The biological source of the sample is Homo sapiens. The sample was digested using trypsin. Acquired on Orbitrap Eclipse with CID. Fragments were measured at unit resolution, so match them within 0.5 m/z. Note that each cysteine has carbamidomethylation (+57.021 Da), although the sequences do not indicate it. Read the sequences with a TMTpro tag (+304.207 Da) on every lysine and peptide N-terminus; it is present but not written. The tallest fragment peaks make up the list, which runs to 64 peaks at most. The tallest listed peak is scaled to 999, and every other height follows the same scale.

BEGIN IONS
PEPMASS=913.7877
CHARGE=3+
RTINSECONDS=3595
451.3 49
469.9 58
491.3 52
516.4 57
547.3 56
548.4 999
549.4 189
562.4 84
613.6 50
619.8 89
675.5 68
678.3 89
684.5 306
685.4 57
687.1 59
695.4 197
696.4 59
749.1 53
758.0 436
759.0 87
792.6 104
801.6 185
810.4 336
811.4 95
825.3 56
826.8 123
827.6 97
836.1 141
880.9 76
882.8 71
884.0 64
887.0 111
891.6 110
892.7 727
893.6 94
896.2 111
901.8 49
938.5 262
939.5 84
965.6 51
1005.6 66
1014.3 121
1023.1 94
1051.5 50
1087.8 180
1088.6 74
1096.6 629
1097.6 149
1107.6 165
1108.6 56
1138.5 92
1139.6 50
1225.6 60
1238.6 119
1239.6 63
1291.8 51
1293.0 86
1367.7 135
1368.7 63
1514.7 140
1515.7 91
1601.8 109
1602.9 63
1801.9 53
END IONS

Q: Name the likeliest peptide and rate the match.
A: SVASNQSEMEFSSLQDM[Oxidation]PK
P(correct): 99%
Runners-up: nothing close

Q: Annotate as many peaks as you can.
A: 451.3 is y1, 469.9 is y5^2, 491.3 is b2, 548.4 is y2, 549.4 is y2 13C, 562.4 is b3, 619.8 is b9^2, 675.5 is b10-H2O^2, 684.5 is b10^2, 687.1 is y9^2, 695.4 is y3, 696.4 is y3 13C, 758.0 is b11^2, 792.6 is b12-H2O^2, 801.6 is b12^2, 810.4 is y4, 811.4 is y4 13C, 836.1 is b13-H2O^2, 891.6 is b6, 892.7 is b14-H2O^2, 938.5 is y5, 939.5 is y5 13C, 965.6 is b15^2, 1014.3 is b16-H2O^2, 1023.1 is b16^2, 1051.5 is y6, 1096.6 is b17^2, 1107.6 is b8, 1108.6 is b8 13C, 1138.5 is y7, 1139.6 is y7 13C, 1225.6 is y8, 1238.6 is b9, 1239.6 is b9 13C, 1367.7 is b10, 1368.7 is b10 13C, 1514.7 is b11, 1515.7 is b11 13C, 1601.8 is b12, 1602.9 is b12 13C, 1801.9 is b14

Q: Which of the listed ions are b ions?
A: b2, b3, b6, b8, b9, b10, b11, b12, b14, b15, b16 and b17.

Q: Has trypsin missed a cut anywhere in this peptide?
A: No.